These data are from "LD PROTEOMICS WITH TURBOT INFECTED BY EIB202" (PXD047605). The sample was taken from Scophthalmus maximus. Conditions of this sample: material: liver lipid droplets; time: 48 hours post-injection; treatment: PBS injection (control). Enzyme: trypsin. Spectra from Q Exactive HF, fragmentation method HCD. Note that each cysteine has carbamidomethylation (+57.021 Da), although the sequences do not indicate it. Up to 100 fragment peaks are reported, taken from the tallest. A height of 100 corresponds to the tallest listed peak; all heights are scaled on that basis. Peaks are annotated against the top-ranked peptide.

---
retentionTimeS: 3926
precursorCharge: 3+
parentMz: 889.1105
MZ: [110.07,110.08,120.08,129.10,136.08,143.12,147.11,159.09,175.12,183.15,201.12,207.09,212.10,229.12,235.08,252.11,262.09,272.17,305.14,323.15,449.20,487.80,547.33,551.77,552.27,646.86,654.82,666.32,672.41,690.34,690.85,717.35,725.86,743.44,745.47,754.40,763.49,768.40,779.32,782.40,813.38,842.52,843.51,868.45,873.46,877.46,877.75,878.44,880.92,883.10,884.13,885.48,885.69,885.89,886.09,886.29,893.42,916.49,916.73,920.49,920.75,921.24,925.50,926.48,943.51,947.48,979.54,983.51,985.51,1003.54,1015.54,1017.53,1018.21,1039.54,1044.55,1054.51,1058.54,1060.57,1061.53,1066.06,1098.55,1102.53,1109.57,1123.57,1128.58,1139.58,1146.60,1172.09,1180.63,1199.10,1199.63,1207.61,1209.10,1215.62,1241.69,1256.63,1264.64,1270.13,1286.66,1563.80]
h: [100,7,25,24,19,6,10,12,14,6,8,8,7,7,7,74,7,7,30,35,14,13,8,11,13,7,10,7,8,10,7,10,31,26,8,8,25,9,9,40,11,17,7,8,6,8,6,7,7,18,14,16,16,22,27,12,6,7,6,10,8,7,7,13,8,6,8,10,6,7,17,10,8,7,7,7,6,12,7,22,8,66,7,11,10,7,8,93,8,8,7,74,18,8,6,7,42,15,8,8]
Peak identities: no assignments
Putative IDs: no confident match
Neutral mass: 2664.310 Da